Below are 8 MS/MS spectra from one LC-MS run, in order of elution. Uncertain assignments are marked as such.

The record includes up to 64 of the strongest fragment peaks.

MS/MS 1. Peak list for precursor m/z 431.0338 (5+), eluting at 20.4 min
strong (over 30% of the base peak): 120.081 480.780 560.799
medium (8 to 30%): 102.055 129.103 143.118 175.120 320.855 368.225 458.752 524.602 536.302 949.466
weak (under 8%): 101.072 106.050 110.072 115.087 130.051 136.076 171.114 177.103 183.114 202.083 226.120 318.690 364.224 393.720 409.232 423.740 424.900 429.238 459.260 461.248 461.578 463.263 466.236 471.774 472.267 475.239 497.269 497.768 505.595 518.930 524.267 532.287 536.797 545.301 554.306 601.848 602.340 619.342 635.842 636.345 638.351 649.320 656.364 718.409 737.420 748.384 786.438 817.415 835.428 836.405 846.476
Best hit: IKEYDVSNLEPQVARPHR - high
Monoisotopic mass: 2150.1232 Da
Matched intensity: 57%
Peak labels: 480.780 y8++; 102.055 Imm-E; 320.855 y8+++; 143.118 internal VA-CO; 175.120 y1; 949.466 b8; 368.225 y6++; 545.301 y9++; 649.320 b5; 423.740 y7-NH3++; 472.267 y8-NH3++; 409.232 y3; 226.120 internal PQ; 748.384 b6; 136.076 Imm-Y; 202.083 internal SN; 601.848 y10++; 171.114 internal VA; 817.415 b7-H2O; 475.239 b8++; 835.428 b7; 466.236 b8-H2O++; 101.072 Imm-Q; 110.072 Imm-H; 318.690 y5++; 619.342 y5-NH3; 718.409 y6-NH3; 846.476 y7-NH3

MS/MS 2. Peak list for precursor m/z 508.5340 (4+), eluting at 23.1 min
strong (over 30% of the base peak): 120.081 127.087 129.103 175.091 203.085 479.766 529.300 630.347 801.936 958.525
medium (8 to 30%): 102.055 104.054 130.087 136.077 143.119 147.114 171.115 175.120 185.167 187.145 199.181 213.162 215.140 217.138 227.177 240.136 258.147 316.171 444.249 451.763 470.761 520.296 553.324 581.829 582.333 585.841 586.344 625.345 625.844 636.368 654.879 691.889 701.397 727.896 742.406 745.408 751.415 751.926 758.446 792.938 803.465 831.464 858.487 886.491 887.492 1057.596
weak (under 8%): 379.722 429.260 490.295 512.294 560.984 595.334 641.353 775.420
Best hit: AMILTTETLVAEKPEKEK - high
Monoisotopic mass: 2030.0969 Da
Matched intensity: 74%
Peak labels: 529.300 y9++; 129.103 y1-H2O; 479.766 y8++; 175.091 a2; 630.347 y5; 203.085 b2; 801.936 y14++; 958.525 y8; 636.368 y11++; 187.145 internal LT-CO; 199.181 internal IL-CO; 316.171 b3; 751.415 y13++; 102.055 Imm-E; 1057.596 y9; 215.140 internal LT; 758.446 y6; 586.344 y10++ iso1; 585.841 y10++; 887.492 y7; 742.406 y13-H2O++; 143.119 internal VA-CO; 701.397 b13++; 147.114 y1; 227.177 internal IL; 185.167 internal LV-CO; 171.115 internal VA; 792.938 y14-H2O++; 104.054 Imm-M; 691.889 y12-H2O++; 258.147 y2-H2O; 520.296 y9-H2O++; 858.487 y15++; 213.162 internal LV; 444.249 y7++; 130.087 y1-NH3; 470.761 y8-H2O++; 512.294 b5-H2O; 429.260 b4; 379.722 y6++

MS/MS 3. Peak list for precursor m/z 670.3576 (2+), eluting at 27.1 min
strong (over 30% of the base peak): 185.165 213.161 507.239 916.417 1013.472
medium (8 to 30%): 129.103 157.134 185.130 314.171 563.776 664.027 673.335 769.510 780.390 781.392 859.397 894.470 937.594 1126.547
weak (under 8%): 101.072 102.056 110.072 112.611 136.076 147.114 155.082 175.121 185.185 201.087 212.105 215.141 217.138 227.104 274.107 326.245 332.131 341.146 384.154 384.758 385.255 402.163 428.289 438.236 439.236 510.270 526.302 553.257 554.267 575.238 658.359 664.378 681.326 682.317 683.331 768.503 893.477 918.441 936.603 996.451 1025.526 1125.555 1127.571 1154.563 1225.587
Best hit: VLLPGGEYAYTR via the M+1 peak - high
Monoisotopic mass: 1337.6980 Da
Matched intensity: 59%
Peak labels: 1013.472 y9; 507.239 y9++; 213.161 b2; 185.165 a2; 916.417 y8; 859.397 y7; 673.335 y5; 1126.547 y10; 563.776 y10++; 341.146 internal PGGE; 155.082 internal PG; 439.236 y3; 175.121 y1; 510.270 y4; 326.245 b3; 136.076 Imm-Y; 212.105 internal PGG; 996.451 y9-NH3; 102.056 Imm-E

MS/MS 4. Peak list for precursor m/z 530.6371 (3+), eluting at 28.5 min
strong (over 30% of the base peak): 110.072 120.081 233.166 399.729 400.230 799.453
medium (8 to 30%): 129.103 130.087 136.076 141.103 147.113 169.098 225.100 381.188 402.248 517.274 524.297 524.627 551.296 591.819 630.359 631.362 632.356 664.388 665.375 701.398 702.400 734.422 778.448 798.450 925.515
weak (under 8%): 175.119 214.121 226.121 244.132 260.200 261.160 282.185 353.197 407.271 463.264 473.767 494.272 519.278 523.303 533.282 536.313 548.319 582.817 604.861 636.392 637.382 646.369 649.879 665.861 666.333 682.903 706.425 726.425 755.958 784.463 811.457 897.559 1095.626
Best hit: HSGVIGLFNKEFIK via the M+1 peak - high
Monoisotopic mass: 1587.8773 Da
Matched intensity: 40%
Peak labels: 120.081 Imm-F; 110.072 Imm-H; 551.296 b6; 664.388 b7; 129.103 y1-H2O; 147.113 y1; 925.515 y7; 130.087 y1-NH3; 778.448 y6; 381.188 b4; 225.100 b2; 524.627 precursor-NH3+++; 591.819 b11++; 524.297 precursor-H2O+++; 646.369 b7-H2O; 494.272 b5; 463.264 y7++; 1095.626 y9; 533.282 b6-H2O; 536.313 y4; 548.319 y9++; 726.425 y13++; 407.271 y3; 811.457 b8; 519.278 y4-NH3; 260.200 y2; 582.817 b11-H2O++; 244.132 internal SGV; 226.121 internal SGV-H2O; 353.197 a4; 604.861 y10++; 682.903 y12++; 523.303 a6

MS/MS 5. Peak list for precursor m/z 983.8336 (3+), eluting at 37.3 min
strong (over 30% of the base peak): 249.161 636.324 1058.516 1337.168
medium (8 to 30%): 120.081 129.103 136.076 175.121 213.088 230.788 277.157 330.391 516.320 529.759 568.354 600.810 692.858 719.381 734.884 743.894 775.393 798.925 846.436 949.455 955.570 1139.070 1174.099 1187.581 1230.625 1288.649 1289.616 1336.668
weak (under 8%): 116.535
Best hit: YLPDLASGDRLGAFALTEPDAGSDAANIK via the M+1 peak - fairly high
Monoisotopic mass: 2947.4563 Da
Matched intensity: 64%
Peak labels: 1058.516 y11; 1337.168 y27++ iso1; 249.161 a2; 529.759 y11++; 846.436 y9; 1336.668 y27++; 213.088 internal PD; 129.103 y1-H2O; 136.076 Imm-Y; 277.157 b2; 775.393 y8; 1174.099 y24++; 120.081 Imm-F; 516.320 y5; 1230.625 y25++

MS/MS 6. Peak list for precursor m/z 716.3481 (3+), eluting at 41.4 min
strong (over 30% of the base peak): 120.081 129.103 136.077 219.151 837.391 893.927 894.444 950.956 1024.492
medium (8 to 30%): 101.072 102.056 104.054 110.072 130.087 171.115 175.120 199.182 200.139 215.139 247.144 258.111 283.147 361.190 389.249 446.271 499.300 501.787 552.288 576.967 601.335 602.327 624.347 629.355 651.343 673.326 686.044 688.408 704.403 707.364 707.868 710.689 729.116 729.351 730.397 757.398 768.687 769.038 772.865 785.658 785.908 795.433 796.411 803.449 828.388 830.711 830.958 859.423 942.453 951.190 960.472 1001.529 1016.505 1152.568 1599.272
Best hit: no peptide assigned

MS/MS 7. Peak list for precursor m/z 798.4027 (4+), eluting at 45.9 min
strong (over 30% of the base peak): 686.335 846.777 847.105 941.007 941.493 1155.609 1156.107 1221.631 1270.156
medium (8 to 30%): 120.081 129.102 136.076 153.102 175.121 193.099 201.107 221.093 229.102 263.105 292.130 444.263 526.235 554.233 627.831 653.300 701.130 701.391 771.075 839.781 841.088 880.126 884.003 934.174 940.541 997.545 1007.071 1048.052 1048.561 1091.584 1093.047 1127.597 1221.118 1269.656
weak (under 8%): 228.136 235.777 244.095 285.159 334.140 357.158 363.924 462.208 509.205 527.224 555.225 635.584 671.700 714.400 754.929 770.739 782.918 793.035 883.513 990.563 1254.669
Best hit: GYADFVPMGASTIPLRGSEDIM(ox)W(ox)TIKFR - very low
Peak labels: 847.105 y22+++ iso1; 1156.107 y20++ iso1; 1155.609 y20++; 846.777 y22+++; 941.007 y15++; 1270.156 y22++ iso1; 136.076 Imm-Y; 193.099 a2; 1091.584 y18++; 1221.118 y21++; 221.093 b2; 292.130 b3; 1048.561 y17++ iso1; 1269.656 y22++; 771.075 y20+++ iso1; 120.081 Imm-F; 653.300 b6; 554.233 b5; 997.545 y16++; 1048.052 y17++; 526.235 a5; 175.121 y1; 334.140 internal ADF; 770.739 y20+++

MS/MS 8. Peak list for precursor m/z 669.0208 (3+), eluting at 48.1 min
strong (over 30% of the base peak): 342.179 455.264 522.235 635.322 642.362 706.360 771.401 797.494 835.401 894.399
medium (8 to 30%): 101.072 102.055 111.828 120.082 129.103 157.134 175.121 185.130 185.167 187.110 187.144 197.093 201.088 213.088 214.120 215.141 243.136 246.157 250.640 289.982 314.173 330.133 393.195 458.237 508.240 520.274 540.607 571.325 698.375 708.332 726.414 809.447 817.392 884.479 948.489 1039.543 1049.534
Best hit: unidentified

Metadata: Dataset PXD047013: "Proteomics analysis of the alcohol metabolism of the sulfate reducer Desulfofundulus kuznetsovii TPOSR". The sample was sourced from Desulfofundulus sp. TPOSR. Sample conditions: strain: TPOSR (DSM 110707); genome: GCF_011393055.1; material: cells; treatment: lactate (20 mM) as electron donor; time: mid-exponential phase. Enzyme: trypsin. Instrument = Orbitrap Exploris 480; fragmentation = HCD.